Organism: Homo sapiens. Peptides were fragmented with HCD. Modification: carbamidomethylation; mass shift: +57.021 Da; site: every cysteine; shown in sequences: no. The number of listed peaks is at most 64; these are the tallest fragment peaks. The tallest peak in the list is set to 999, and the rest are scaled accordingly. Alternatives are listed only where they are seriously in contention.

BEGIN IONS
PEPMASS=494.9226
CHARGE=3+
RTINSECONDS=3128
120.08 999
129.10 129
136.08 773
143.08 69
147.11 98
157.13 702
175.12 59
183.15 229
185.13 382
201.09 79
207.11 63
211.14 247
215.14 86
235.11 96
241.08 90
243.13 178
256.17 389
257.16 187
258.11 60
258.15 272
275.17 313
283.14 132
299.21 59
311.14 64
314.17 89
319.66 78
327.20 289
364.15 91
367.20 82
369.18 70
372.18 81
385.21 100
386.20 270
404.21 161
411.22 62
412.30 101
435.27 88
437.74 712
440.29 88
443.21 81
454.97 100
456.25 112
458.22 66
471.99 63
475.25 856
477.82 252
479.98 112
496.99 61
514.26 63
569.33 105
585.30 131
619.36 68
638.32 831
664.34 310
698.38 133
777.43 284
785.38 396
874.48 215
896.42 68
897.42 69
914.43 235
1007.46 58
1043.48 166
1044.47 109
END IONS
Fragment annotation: 147.11 -> y1, 275.17 -> y2, 404.21 -> y3, 475.25 -> y4, 638.32 -> y5, 319.66 -> y5++, 785.38 -> y6, 914.43 -> y7, 1043.48 -> y8, 185.13 -> b2, 256.17 -> b3, 327.20 -> b4, 440.29 -> b5, 569.33 -> b6, 698.38 -> b7, 129.10 -> y1-H2O, 257.16 -> y2-H2O, 258.15 -> y2-NH3, 386.20 -> y3-H2O, 458.22 -> y4-NH3, 896.42 -> y7-H2O, 157.13 -> a2, 299.21 -> a4, 412.30 -> a5, 143.08 -> internal AA, 201.09 -> internal AE, 207.11 -> internal YA-CO, 215.14 -> internal LQ[Deamidated]-CO, 235.11 -> internal YA, 243.13 -> internal LQ[Deamidated], 258.11 -> internal EQ, 283.14 -> internal FY-CO, 311.14 -> internal FY, 314.17 -> internal ALQ[Deamidated], 364.15 -> internal YAE, 372.18 -> internal LQ[Deamidated]E, 385.21 -> internal AALQ[Deamidated], 443.21 -> internal ALQ[Deamidated]E, 120.08 -> imm(F), 136.08 -> imm(Y), 897.42 -> y7-H2O isotope
Match: ALAALQ[Deamidated]EFYAEQK, secure, 99%
Chemical formula: C68H103N15O22 | Precursor error: +3.9 ppm | Share of listed intensity explained: 73% | Protein: EEF1A lysine methyltransferase 1 (EEF1AKMT1, Q8WVE0) | Protein positions: 16-28 | Protein's organism: Homo sapiens | Precursor neutral mass: 1481.746 Da | Order not fixed by the main ion series: A1-L2